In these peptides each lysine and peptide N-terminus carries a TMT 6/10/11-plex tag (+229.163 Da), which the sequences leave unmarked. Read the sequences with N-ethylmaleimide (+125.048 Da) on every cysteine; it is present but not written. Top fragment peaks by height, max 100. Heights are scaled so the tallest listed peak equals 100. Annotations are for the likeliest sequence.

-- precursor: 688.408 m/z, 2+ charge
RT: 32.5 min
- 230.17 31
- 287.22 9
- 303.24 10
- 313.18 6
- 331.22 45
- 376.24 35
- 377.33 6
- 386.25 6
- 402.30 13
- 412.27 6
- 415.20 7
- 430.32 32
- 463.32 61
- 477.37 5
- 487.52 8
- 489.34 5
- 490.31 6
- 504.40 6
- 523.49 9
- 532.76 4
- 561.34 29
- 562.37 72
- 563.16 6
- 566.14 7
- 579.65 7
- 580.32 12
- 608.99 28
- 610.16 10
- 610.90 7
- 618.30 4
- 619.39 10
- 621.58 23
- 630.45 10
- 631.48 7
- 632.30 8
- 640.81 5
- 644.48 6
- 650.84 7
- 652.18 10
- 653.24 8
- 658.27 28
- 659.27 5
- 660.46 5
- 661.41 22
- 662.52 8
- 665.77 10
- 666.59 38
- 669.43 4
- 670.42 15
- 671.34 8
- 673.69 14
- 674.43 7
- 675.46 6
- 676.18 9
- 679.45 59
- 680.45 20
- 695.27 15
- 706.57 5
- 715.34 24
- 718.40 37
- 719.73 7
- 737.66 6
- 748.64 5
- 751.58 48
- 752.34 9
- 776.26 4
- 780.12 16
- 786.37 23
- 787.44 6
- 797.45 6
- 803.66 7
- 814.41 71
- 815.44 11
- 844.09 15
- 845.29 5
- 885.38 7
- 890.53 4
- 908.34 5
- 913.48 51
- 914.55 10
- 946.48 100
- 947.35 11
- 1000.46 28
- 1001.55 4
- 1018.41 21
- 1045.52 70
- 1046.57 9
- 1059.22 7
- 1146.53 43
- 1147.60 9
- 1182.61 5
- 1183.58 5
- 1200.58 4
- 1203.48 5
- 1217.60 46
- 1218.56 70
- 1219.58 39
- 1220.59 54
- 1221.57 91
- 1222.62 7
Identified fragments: y6 946.48; y3 562.37; b5 814.41; y7 1045.52; y2 463.32; prec-H2O++ 679.45; b6 913.48; b1 331.22; y5 718.40; y1 376.24; b2 430.32; b3 658.27; b7 1000.46; b4 715.34; a5 786.37; y4 661.41; a2 402.30; b5 isotope 815.44; y6 isotope 947.35; a1 303.24; b6 isotope 914.55; a3 630.45; y7 isotope 1046.57; y7++ 523.49; y4 isotope 662.52; b2-H2O 412.27; y4-NH3 644.48; y1 isotope 377.33; b3 isotope 659.27; b7 isotope 1001.55
Ranking: {"TVCGVVSK": "99%"}
PTMs: only the fixed ones | Elemental formula: C55[13C]8H108N12[15N]2O17S | Calculated monoisotopic mass: 1374.7947 Da | Share of listed intensity explained: 47% | Cleavages seen: 7 of 7 | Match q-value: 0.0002 | Source protein: Hexokinase-1 (Hk1, P17710) | Position in protein: 877-884 | Organism: Mus musculus | Observed mass: 1374.801 Da

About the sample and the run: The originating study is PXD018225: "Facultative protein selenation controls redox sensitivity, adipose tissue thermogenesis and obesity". The sample originates from Mus musculus. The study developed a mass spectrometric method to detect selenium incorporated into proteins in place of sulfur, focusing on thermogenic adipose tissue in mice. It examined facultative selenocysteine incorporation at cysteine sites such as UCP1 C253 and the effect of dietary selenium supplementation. The protein sample was treated with trypsin for digestion. Run on LTQ Orbitrap Velos, fragmented with CID. Low-resolution MS/MS; allow 0.5 m/z on fragment masses.